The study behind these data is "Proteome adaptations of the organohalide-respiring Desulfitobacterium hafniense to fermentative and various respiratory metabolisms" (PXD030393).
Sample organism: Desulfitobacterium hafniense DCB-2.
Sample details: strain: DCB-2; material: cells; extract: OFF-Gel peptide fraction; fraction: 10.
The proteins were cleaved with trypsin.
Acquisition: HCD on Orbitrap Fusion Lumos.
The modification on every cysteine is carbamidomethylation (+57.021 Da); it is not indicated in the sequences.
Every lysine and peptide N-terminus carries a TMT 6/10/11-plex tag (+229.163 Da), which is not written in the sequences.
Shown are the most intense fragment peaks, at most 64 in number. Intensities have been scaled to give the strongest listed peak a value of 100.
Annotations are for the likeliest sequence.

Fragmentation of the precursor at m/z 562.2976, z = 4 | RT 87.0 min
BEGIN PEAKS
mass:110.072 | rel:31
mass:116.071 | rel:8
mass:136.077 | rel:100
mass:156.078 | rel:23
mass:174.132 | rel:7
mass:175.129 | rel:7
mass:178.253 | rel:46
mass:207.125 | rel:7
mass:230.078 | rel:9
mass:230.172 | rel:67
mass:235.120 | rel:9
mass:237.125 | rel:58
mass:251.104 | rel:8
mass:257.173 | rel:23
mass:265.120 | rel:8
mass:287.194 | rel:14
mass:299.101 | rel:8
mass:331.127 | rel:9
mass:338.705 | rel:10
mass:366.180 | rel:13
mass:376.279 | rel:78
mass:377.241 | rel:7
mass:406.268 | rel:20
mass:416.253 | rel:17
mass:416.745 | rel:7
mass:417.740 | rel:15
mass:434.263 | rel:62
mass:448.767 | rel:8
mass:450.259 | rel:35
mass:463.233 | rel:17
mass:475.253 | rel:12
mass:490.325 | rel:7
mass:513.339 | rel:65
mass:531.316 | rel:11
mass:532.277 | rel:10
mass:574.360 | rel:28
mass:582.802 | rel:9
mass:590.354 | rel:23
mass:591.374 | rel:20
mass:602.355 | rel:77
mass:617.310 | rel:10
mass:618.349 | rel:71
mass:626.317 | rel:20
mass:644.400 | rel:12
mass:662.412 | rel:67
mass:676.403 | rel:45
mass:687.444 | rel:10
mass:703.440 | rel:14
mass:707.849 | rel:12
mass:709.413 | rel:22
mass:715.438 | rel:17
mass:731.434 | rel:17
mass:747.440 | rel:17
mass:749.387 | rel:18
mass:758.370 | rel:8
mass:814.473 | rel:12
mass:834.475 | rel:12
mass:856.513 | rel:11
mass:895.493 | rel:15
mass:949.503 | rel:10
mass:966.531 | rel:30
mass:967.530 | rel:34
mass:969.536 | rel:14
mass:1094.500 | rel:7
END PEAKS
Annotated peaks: 136.077 = immonium Y, 376.279 = y1, 618.349 = b4, 230.172 = intact tag, 513.339 = y2, 434.263 = b2, 237.125 = internal-TY-CO, 676.403 = y3, 110.072 = immonium H, 257.173 = y2^2, 590.354 = a4, 626.317 = y9^2, 406.268 = a2, 747.440 = y4, 416.253 = b2-H2O, 731.434 = b5, 417.740 = y5^2, 287.194 = b1, 703.440 = a5, 834.475 = y5, 707.849 = y10^2, 475.253 = y6^2, 814.473 = b6-H2O, 617.310 = y9-H2O^2, 338.705 = y3^2, 949.503 = y6, 532.277 = y7^2, 582.802 = y8^2, 230.078 = internal-ND, 331.127 = internal-TND, 265.120 = internal-TY, 758.370 = y11^2, 251.104 = internal-YS
Leading candidate: GFP[Oxidation]AITYSTNDSAYHK
Confidence in the match: weak, 55%
Next best: none
Precursor neutral mass: 2245.161 Da